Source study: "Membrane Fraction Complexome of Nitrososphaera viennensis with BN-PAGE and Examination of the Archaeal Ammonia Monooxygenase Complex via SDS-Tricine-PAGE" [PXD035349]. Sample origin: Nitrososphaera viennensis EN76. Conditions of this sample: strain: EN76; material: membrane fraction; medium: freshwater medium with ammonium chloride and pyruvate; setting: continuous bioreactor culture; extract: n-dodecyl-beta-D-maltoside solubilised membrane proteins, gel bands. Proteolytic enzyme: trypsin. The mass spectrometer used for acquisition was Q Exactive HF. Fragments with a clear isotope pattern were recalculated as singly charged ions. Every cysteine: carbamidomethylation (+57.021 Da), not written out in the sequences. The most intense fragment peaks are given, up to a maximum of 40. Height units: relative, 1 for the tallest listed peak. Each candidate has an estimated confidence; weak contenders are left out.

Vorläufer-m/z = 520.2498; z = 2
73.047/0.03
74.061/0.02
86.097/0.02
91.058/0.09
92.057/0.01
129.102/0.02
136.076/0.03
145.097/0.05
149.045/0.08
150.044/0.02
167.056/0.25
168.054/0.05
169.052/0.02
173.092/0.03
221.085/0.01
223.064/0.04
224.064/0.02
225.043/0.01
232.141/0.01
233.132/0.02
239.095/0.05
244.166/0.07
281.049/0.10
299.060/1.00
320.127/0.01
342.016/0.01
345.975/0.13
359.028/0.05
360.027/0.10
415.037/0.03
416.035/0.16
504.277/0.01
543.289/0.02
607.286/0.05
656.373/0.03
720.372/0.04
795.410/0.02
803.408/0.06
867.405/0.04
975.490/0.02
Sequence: TAM(ox)IDM(ox)IGR 0.90
Formula: C41H74N12O15S2
Calculated monoisotopic mass: 1038.4838 Da
Precursor mass error: +1.2 ppm
Protein match: TPR repeat protein (NVIE_008090, A0A060HN84)
Peak annotations: 74.06 a_1, 86.10 immonium L/I, 145.10 a_2, 173.09 b_2, 232.14 y_2, 320.13 b_3, 543.29 y_5-CH4SO, 607.29 y_5, 656.37 y_6-CH4SO, 720.37 y_6, 803.41 y_7-CH4SO, 867.41 y_7